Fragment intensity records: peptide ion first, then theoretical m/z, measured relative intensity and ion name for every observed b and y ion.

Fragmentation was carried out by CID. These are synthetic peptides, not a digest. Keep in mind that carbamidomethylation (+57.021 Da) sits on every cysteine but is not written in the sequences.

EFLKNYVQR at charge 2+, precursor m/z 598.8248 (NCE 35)
679.352=1.000 "y5"
807.447=0.366 "y6"
534.303=0.298 "y8++"
460.769=0.296 "y7++"
565.309=0.287 "y4"
404.227=0.142 "y6++"
920.531=0.131 "y7"
402.246=0.115 "y3"
277.118=0.113 "b2"
303.178=0.070 "y2"
390.202=0.036 "b3"
175.119=0.031 "y1"
1022.531=0.027 "b8"
632.340=0.025 "b5"
795.404=0.019 "b6"
894.472=0.019 "b7"
518.297=0.017 "b4"
511.769=0.005 "b8++"
283.158=0.003 "y4++"
340.180=0.003 "y5++"
1067.600=0.003 "y8"
398.205=0.002 "b6++"

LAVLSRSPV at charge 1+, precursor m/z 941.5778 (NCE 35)
640.414=1.000 "b6"
727.446=0.547 "b7"
824.499=0.209 "b8"
658.388=0.176 "y6"
284.197=0.061 "b3"
545.304=0.060 "y5"
484.313=0.055 "b5"
458.272=0.049 "y4"
397.281=0.049 "b4"
757.457=0.043 "y7"
828.494=0.018 "y8"
302.171=0.011 "y3"

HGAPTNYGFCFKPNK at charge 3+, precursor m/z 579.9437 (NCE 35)
800.882=1.000 "y14++"
736.853=0.861 "y12++"
798.353=0.569 "b8"
553.230=0.544 "b10++"
793.403=0.515 "y6"
772.372=0.443 "y13++"
358.208=0.421 "y3"
633.372=0.377 "y5"
997.492=0.346 "y8"
470.739=0.320 "y7++"
741.331=0.268 "b7"
940.471=0.241 "y7"
499.250=0.235 "y8++"
945.421=0.214 "b9"
486.303=0.158 "y4"
1252.520=0.156 "b11"
397.205=0.149 "y6++"
399.680=0.149 "b8++"
266.125=0.141 "b3"
371.169=0.113 "b7++"
195.088=0.107 "b2"
464.225=0.101 "b5"
796.359=0.095 "b14++"
688.327=0.089 "y11++"
1105.452=0.082 "b10"
473.214=0.078 "b9++"
739.338=0.067 "b13++"
637.803=0.060 "y10++"
1160.556=0.041 "y9"
261.156=0.039 "y2"
363.178=0.035 "b4"
317.190=0.035 "y5++"
626.764=0.028 "b11++"
690.811=0.025 "b12++"
232.616=0.012 "b5++"
289.638=0.009 "b6++"
1274.599=0.008 "y10"
1380.615=0.007 "b12"
182.092=0.001 "b4++"
1375.646=0.001 "y11"

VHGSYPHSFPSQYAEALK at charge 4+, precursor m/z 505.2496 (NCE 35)
496.562=1.000 "b13+++"
662.807=0.622 "b12++"
694.377=0.538 "y6"
531.314=0.280 "y5"
598.778=0.239 "b11++"
460.277=0.143 "y4"
347.692=0.138 "y6++"
442.207=0.138 "b12+++"
399.521=0.134 "b11+++"
744.339=0.105 "b13++"
563.255=0.065 "b15+++"
433.201=0.054 "b8++"
411.721=0.052 "y7++"
586.934=0.050 "b16+++"
520.241=0.043 "b14+++"
555.262=0.042 "b10++"
624.629=0.041 "b17+++"
594.621=0.041 "y16+++"
689.344=0.036 "y12++"
331.234=0.036 "y3"
266.160=0.029 "y5++"
370.510=0.026 "b10+++"
779.857=0.026 "b14++"
822.436=0.025 "y7"
389.685=0.022 "b7++"
575.614=0.021 "y15+++"
260.126=0.021 "b7+++"
260.197=0.021 "y2"
237.135=0.019 "b2"
577.298=0.016 "y10++"
544.251=0.013 "b5"
879.897=0.012 "b16++"
640.308=0.011 "y17+++"
620.814=0.009 "y11++"
294.156=0.009 "b3"
338.159=0.007 "b9+++"
147.113=0.007 "y1"
230.642=0.007 "y4++"
381.188=0.006 "b4"
862.918=0.005 "y15++"
865.395=0.004 "b8"
778.363=0.004 "b7"
191.098=0.004 "b4++"
1012.464=0.004 "b9"
289.137=0.004 "b8+++"
909.468=0.004 "y8"
166.121=0.004 "y3++"
819.402=0.003 "y14++"
321.156=0.003 "b6++"
891.428=0.003 "y16++"
506.735=0.002 "b9++"
936.439=0.001 "b17++"
1006.520=0.001 "y9"

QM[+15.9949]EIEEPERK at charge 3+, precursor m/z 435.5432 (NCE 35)
394.201=1.000 "y6++"
265.158=0.964 "y4++"
515.264=0.898 "y8++"
450.743=0.623 "y7++"
529.309=0.540 "y4"
329.680=0.479 "y5++"
647.271=0.154 "b5"
303.214=0.149 "y2"
152.111=0.080 "y2++"
658.352=0.075 "y5"
588.782=0.058 "y9++"
518.228=0.058 "b4"
776.313=0.056 "b6"
579.758=0.043 "b9++"
276.101=0.026 "b2"
432.257=0.021 "y3"
787.394=0.019 "y6"
405.144=0.019 "b3"
147.113=0.013 "y1"
1002.408=0.009 "b8"
216.632=0.004 "y3++"
873.366=0.001 "b7"

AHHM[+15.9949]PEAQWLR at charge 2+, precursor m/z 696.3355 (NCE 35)
592.287=1.000 "y9++"
899.473=0.589 "y7"
493.198=0.172 "b4"
1046.509=0.159 "y8"
1183.568=0.123 "y9"
673.378=0.105 "y5"
346.162=0.082 "b3"
660.817=0.068 "y10++"
450.240=0.057 "y7++"
523.758=0.057 "y8++"
209.103=0.038 "b2"
918.389=0.032 "b8"
474.282=0.028 "y3"
1217.552=0.028 "b10"
609.280=0.026 "b10++"
602.341=0.024 "y4"
552.738=0.023 "b9++"
590.250=0.021 "b5"
719.293=0.019 "b6"
1104.468=0.017 "b9"
802.421=0.013 "y6"
337.193=0.012 "y5++"
790.330=0.010 "b7"
288.203=0.006 "y2"
395.669=0.005 "b7++"
360.150=0.002 "b6++"

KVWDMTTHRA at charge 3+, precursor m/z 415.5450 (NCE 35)
558.766=1.000 "y9++"
509.232=0.738 "y8++"
383.215=0.735 "y3"
578.290=0.603 "b9++"
358.679=0.555 "y6++"
529.277=0.535 "b4"
484.263=0.424 "y4"
500.239=0.275 "b8++"
242.635=0.153 "y4++"
585.310=0.151 "y5"
293.159=0.151 "y5++"
381.186=0.130 "b6++"
660.317=0.108 "b5"
716.351=0.057 "y6"
228.171=0.056 "b2"
330.662=0.048 "b5++"
246.156=0.047 "y2"
192.111=0.039 "y3++"
761.365=0.039 "b6"
831.378=0.028 "y7"
265.142=0.017 "b4++"
207.629=0.012 "b3++"
862.413=0.004 "b7"

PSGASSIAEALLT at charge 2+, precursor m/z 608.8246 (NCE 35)
600.299=1.000 "b7"
984.500=0.190 "b11"
871.416=0.072 "b10"
800.378=0.062 "b9"
671.336=0.031 "b8"
417.271=0.028 "y4"
233.150=0.027 "y2"
546.313=0.026 "y5"
617.350=0.020 "y6"
1097.584=0.016 "b12"
346.234=0.016 "y3"
400.183=0.008 "b5"
730.435=0.005 "y7"
487.215=0.005 "b6"
817.467=0.004 "y8"
904.499=0.004 "y9"
313.151=0.003 "b4"
185.092=0.002 "b2"
975.536=0.001 "y10"
1032.557=0.001 "y11"
242.114=0.001 "b3"
1119.589=0.001 "y12"

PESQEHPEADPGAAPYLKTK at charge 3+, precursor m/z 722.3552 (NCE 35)
523.306=1.000 "y10++"
1120.454=0.737 "b10"
560.731=0.664 "b10++"
749.456=0.637 "y6"
1045.604=0.524 "y10"
708.295=0.495 "b6"
708.805=0.495 "b14++"
673.286=0.214 "b13++"
820.493=0.168 "y7"
948.551=0.095 "y9"
895.405=0.077 "b17++"
891.530=0.073 "y8"
503.217=0.066 "b9++"
467.699=0.062 "b8++"
227.103=0.061 "b2"
375.231=0.057 "y6++"
1005.427=0.056 "b9"
797.915=0.052 "y15++"
637.768=0.048 "b12++"
1416.603=0.041 "b14"
571.236=0.040 "b5"
862.436=0.038 "y16++"
1009.976=0.036 "b19++"
652.403=0.035 "y5"
1160.631=0.034 "y11"
1231.668=0.029 "y12"
489.340=0.029 "y4"
934.390=0.028 "b8"
959.453=0.027 "b18++"
580.819=0.026 "y11++"
926.465=0.025 "y17++"
248.160=0.024 "y2"
410.750=0.024 "y7++"
616.338=0.023 "y12++"
1345.566=0.022 "b13"
838.863=0.021 "b16++"
442.193=0.021 "b4"
314.135=0.015 "b3"
1457.763=0.015 "y14"
376.255=0.014 "y3"
474.779=0.013 "y9++"
729.385=0.012 "y14++"
609.257=0.011 "b11++"
446.269=0.011 "y8++"
1274.528=0.008 "b12"
354.651=0.007 "b6++"
805.348=0.006 "b7"
1360.711=0.005 "y13"
403.177=0.005 "b7++"
757.331=0.002 "b15++"
245.173=0.002 "y4++"
1594.822=0.001 "y15"
1676.719=0.001 "b16"

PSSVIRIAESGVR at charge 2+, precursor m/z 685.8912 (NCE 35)
953.541=1.000 "b9"
418.241=0.894 "y4"
731.405=0.330 "y7"
1196.663=0.297 "b12"
618.321=0.255 "y6"
640.378=0.171 "b6"
1097.595=0.168 "b11"
824.499=0.123 "b8"
593.849=0.103 "y11++"
547.283=0.086 "y5"
753.462=0.078 "b7"
637.365=0.072 "y12++"
274.187=0.066 "y2"
371.193=0.058 "b4"
1040.573=0.051 "b10"
550.333=0.048 "y10++"
500.799=0.044 "y9++"
484.277=0.043 "b5"
331.209=0.035 "y3"
444.257=0.031 "y8++"
272.124=0.030 "b3"
598.835=0.028 "b12++"
549.301=0.025 "b11++"
477.274=0.021 "b9++"
887.506=0.021 "y8"
1099.658=0.018 "y10"
1000.590=0.014 "y9"
366.206=0.007 "y7++"
1186.690=0.005 "y11"
377.235=0.003 "b7++"
1273.722=0.002 "y12"

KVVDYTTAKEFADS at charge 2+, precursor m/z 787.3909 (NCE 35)
734.870=1.000 "b13++"
1132.516=0.404 "y10"
878.462=0.252 "b8"
442.266=0.250 "b4"
969.452=0.221 "y9"
1346.611=0.218 "y12"
677.356=0.212 "b12++"
1247.543=0.160 "y11"
696.320=0.158 "y6"
605.329=0.141 "b5"
641.838=0.139 "b11++"
1006.557=0.139 "b9"
868.405=0.132 "y8"
706.377=0.125 "b6"
767.357=0.105 "y7"
1135.599=0.094 "b10"
1445.679=0.089 "y13"
807.425=0.085 "b7"
568.225=0.071 "y5"
568.303=0.071 "b10++"
1282.668=0.052 "b11"
327.239=0.051 "b3"
439.182=0.025 "y4"
1353.705=0.023 "b12"
292.114=0.016 "y3"
228.171=0.009 "b2"
503.782=0.006 "b9++"
723.343=0.006 "y13++"
221.077=0.003 "y2"
404.216=0.001 "b7++"
434.706=0.001 "y8++"
384.182=0.001 "y7++"
1468.732=0.001 "b13"
485.230=0.001 "y9++"

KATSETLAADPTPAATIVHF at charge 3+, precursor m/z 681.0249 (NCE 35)
988.495=1.000 "b10"
428.240=0.911 "y8++"
855.472=0.819 "y8"
527.290=0.713 "y10++"
584.803=0.495 "y11++"
1186.595=0.418 "b12"
593.801=0.341 "b12++"
494.751=0.275 "b10++"
873.468=0.240 "b9"
802.430=0.221 "b8"
1053.573=0.214 "y10"
938.494=0.208 "b19++"
731.393=0.198 "b7"
616.345=0.183 "y5"
763.888=0.128 "b16++"
655.841=0.127 "y13++"
956.520=0.123 "y9"
956.986=0.123 "y19++"
758.420=0.122 "y7"
437.237=0.121 "b9++"
402.214=0.118 "y3"
713.365=0.117 "b15++"
401.719=0.110 "b8++"
515.298=0.108 "y4"
687.382=0.099 "y6"
543.277=0.099 "b11++"
303.145=0.098 "y2"
618.309=0.094 "b6"
820.430=0.087 "b17++"
517.262=0.078 "b5"
1168.600=0.067 "y11"
827.428=0.047 "y16++"
258.152=0.042 "y4++"
921.468=0.031 "y18++"
388.219=0.027 "b4"
642.328=0.026 "b13++"
762.906=0.025 "y15++"
712.383=0.019 "y14++"
1085.547=0.017 "b11"
366.200=0.016 "b7++"
259.134=0.014 "b5++"
301.187=0.010 "b3"
1239.637=0.005 "y12"
344.195=0.004 "y6++"
1310.674=0.002 "y13"